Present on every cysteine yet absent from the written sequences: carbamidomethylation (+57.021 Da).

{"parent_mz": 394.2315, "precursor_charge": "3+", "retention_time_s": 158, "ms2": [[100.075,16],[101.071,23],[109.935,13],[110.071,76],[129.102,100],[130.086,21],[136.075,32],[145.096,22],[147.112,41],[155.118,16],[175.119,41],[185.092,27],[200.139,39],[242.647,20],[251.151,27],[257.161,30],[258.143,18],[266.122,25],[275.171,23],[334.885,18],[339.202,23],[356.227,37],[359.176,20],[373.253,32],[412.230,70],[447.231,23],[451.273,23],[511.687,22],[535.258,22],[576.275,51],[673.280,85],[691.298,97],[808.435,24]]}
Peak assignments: 147.112 is y1, 275.171 is y2, 412.230 is y3, 356.227 is b3, 242.647 is b4(2+), 129.102 is y1-H2O, 130.086 is y1-NH3, 257.161 is y2-H2O, 258.143 is y2-NH3, 808.435 is y7-NH3, 339.202 is b3-NH3, 101.071 is immonium Q, 110.071 is immonium H
Top candidate: KNIQATLHQK - 0.99
PTMs: none
Chemical formula: C51H89N17O15
Intensity explained: 44%
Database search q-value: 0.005
Observed mass: 1179.673 Da

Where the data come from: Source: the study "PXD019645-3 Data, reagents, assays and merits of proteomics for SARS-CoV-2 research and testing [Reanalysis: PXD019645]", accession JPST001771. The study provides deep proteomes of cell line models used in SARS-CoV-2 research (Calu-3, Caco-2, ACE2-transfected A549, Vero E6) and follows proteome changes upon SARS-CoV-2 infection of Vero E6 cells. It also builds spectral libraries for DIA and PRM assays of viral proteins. Sample conditions: material: cells. The proteins underwent trypsin digestion. Spectra were acquired on Orbitrap Fusion Lumos.